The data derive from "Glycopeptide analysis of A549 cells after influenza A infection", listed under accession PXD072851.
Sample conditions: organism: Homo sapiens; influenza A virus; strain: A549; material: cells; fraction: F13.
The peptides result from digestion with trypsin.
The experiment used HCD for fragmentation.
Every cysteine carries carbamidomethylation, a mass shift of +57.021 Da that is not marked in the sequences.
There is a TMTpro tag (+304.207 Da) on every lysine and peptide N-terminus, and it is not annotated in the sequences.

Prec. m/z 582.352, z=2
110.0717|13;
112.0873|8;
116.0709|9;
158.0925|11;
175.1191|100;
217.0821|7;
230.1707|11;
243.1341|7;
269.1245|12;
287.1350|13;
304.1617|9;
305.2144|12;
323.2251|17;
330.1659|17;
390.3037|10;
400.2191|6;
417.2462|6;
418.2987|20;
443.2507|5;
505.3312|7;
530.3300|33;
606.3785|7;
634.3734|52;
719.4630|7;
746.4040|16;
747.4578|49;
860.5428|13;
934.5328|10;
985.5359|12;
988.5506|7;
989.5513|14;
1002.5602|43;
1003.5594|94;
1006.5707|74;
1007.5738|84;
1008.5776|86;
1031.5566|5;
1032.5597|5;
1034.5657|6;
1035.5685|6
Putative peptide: ISELLER
Probability correct: 0.55
Other possibilities: ISELIER (confidence 0.20); LSEIIER (confidence 0.20)
These differ only by I and L, which have the same mass.
Observed mass: 1162.689 Da
Peak identities, taking the likeliest candidate: 112.0873 (imm R-17) | 158.0925 (y1-17) | 175.1191 (y1) | 287.1350 (y2-17) | 304.1617 (y2) | 305.2144 (cleaved tag) | 330.1659 (int(SEL)) | 390.3037 (a1) | 400.2191 (y3-17) | 417.2462 (y3) | 418.2987 (b1) | 443.2507 (int(SELL)) | 505.3312 (b2) | 530.3300 (y4) | 606.3785 (a3) | 634.3734 (b3) | 719.4630 (a4) | 746.4040 (y6) | 747.4578 (b4) | 860.5428 (b5)